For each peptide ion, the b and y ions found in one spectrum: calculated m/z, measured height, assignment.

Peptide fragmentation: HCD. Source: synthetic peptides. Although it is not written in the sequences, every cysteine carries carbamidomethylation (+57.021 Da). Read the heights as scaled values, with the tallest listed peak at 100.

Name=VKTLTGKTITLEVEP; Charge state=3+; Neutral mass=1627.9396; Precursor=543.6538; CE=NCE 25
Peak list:
> 1285.773: 2 [b12]
> 1156.730: 1 [b11]
> 1043.646: 1 [b10]
> 942.598: 1 [b9]
> 757.445: 44 [b14²⁺]
> 701.395: 2 [y13²⁺]
> 692.924: 44 [b13²⁺]
> 643.390: 45 [b12²⁺]
> 578.869: 7 [b11²⁺]
> 543.806: 12 [y10²⁺]
> 522.327: 3 [b10²⁺]
> 442.302: 2 [b4]
> 344.182: 3 [y3]
> 329.218: 1 [b3]
> 245.113: 3 [y2]
> 228.171: 7 [b2]
> 116.071: 100 [y1]
$$$$

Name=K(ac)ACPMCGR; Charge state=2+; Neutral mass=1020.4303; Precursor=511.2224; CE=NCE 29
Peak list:
> 851.332: 31 [y7]
> 780.295: 80 [y6]
> 620.264: 100 [y5]
> 523.212: 7 [y4]
> 402.181: 46 [b3]
> 392.171: 7 [y3]
> 390.651: 21 [y6²⁺]
> 310.636: 4 [y5²⁺]
> 242.150: 38 [b2]
> 232.140: 7 [y2]
> 175.119: 7 [y1]
$$$$

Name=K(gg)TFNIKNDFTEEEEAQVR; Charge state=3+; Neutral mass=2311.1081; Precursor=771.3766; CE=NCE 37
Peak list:
> 1466.639: 29 [y12]
> 1352.596: 19 [y11]
> 1237.570: 25 [y10]
> 1090.501: 77 [y9]
> 1075.553: 12 [b8]
> 989.453: 95 [y8]
> 860.411: 100 [y7]
> 731.368: 93 [y6]
> 718.388: 19 [b5]
> 605.304: 12 [b4]
> 602.326: 72 [y5]
> 491.261: 11 [b3]
> 473.283: 69 [y4]
> 402.246: 16 [y3]
> 274.187: 24 [y2]
> 175.119: 56 [y1]
$$$$

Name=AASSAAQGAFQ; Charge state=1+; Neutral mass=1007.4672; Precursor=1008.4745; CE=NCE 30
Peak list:
> 862.405: 13 [b10]
> 715.337: 44 [b9]
> 644.300: 53 [b8]
> 621.299: 37 [y6]
> 587.278: 39 [b7]
> 550.262: 64 [y5]
> 459.220: 68 [b6]
> 422.203: 22 [y4]
> 388.183: 82 [b5]
> 317.146: 40 [b4]
> 294.145: 100 [y2]
> 230.114: 27 [b3]
> 147.076: 61 [y1]
> 143.081: 11 [b2]
$$$$